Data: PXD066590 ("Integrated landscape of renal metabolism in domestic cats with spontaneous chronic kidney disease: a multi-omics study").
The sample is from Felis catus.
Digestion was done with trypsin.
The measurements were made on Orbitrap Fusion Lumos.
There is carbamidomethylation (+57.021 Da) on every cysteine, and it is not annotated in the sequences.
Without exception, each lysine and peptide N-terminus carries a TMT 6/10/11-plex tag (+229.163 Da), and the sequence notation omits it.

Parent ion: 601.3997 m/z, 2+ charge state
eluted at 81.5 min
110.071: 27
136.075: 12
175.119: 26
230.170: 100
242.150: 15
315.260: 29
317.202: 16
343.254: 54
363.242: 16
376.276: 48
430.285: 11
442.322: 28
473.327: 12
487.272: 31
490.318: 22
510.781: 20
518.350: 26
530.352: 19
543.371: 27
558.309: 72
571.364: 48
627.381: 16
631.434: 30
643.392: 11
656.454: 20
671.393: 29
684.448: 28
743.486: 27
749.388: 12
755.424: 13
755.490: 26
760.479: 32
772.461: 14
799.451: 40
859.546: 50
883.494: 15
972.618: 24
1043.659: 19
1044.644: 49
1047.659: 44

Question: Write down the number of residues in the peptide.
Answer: Its length is 7 residues.

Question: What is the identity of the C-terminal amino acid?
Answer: Lysine (K).

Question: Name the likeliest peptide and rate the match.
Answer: LVEIAAK
Confidence: 99%

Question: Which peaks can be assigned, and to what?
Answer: [(376.276, "y(1)"), (518.350, "y(3)"), (631.434, "y(4)"), (760.479, "y(5)"), (859.546, "y(6)"), (343.254, "b(1)"), (442.322, "b(2)"), (571.364, "b(3)"), (684.448, "b(4)"), (755.490, "b(5)"), (430.285, "y(2)-NH3"), (315.260, "a(1)"), (543.371, "a(3)"), (656.454, "a(4)"), (230.170, "whole tag")]

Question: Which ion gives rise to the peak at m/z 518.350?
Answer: mz=518.350; ion=y(3); description=the last 3 residues (AAK), charge 1+

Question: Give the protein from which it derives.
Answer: Acyl-coenzyme A oxidase (ACOX1, A0ABI8AGI4), residues 426 to 432.

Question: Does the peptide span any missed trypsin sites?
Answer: It has none.